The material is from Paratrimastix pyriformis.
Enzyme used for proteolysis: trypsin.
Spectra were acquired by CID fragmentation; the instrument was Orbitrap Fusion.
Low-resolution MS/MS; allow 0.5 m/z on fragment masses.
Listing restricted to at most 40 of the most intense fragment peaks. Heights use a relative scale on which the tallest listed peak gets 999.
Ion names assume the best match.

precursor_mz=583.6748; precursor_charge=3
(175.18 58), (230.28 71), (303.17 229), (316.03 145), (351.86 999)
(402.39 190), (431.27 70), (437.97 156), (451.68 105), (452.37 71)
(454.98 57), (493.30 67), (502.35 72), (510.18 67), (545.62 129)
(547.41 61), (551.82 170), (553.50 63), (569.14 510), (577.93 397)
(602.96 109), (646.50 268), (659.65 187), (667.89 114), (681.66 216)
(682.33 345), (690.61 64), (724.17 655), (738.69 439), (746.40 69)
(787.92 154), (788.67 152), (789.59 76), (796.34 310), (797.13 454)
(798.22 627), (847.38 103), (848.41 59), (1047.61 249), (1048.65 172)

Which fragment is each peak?
  175.18 y1
  351.86 b2 2+
  402.39 b3 2+
  451.68 b4 2+
  493.30 b5-H2O 2+
  502.35 b5 2+
  577.93 precursor-H2O 3+
  646.50 b7 2+
  682.33 b8 2+
  738.69 b9 2+
  746.40 y6
  787.92 b10 2+
  847.38 y7
  848.41 y7 13C
  1047.61 y9
  1048.65 y9 13C

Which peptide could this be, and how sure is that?
[TMT6plex]-K[TMT6plex]DTVTC[Carbamidomethyl]QALVR (confidence 99%)

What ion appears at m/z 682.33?
Assignment for m/z 682.33: b8 2+, i.e. the first 8 residues (KDTVTCQA), charge 2+.